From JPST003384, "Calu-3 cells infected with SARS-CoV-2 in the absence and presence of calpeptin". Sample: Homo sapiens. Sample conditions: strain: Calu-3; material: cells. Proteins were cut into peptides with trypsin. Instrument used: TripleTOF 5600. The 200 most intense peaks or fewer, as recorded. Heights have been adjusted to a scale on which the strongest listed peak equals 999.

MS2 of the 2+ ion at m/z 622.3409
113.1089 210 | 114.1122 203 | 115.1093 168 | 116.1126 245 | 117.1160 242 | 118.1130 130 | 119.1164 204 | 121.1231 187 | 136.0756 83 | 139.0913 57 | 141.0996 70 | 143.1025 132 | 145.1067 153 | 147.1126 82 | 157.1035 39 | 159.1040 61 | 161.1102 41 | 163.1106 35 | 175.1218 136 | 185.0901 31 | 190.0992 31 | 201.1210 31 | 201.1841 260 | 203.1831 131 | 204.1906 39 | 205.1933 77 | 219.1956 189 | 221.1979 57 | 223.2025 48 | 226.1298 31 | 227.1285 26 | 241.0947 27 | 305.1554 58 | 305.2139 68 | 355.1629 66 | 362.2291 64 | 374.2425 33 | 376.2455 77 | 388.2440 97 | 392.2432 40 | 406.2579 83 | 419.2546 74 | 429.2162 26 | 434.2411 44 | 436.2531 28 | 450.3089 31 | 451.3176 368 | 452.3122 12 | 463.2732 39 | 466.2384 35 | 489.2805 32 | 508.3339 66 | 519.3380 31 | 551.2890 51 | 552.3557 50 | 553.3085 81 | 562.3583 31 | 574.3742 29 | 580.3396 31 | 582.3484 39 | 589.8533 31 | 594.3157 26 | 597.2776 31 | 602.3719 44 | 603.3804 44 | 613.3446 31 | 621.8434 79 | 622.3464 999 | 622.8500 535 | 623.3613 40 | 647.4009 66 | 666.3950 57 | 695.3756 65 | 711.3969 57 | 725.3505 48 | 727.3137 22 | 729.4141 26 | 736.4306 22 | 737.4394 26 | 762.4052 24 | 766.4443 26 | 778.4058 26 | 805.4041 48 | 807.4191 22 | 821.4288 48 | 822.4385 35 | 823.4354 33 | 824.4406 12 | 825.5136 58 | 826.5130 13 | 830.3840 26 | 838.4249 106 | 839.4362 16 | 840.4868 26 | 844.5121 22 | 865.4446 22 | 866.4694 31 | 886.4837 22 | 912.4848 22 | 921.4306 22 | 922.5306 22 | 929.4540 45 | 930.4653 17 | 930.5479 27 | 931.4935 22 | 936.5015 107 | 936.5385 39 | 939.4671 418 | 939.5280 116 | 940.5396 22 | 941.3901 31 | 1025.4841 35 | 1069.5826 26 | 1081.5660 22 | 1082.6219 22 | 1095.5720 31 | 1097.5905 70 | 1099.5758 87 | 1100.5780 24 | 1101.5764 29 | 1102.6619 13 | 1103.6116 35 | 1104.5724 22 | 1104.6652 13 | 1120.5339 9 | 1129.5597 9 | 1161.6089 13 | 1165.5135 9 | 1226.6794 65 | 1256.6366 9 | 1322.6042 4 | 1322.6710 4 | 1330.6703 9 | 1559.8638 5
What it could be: {"(itraq8)-TIQMGSFR": "90%"}
PTMs: an iTRAQ 8-plex tag on the N-terminus | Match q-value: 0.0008 | Source protein: Protein canopy homolog 2 (CNPY2, Q9Y2B0) | Location: 50-57 | Stretches of unproven order: G5-F7
Peak identities:
reporter ion	113.1089
reporter ion	114.1122
reporter ion	115.1093
reporter ion	116.1126
reporter ion	117.1160
reporter ion	118.1130
reporter ion	119.1164
y1	175.1218
y2-NH3	305.1554
tag ion	305.2139
b1	406.2579
y4	466.2384
b2	519.3380
y5	597.2776
parent-H2O++	613.3446
b3	647.4009
y6	725.3505
y7	838.4249
b7	1069.5826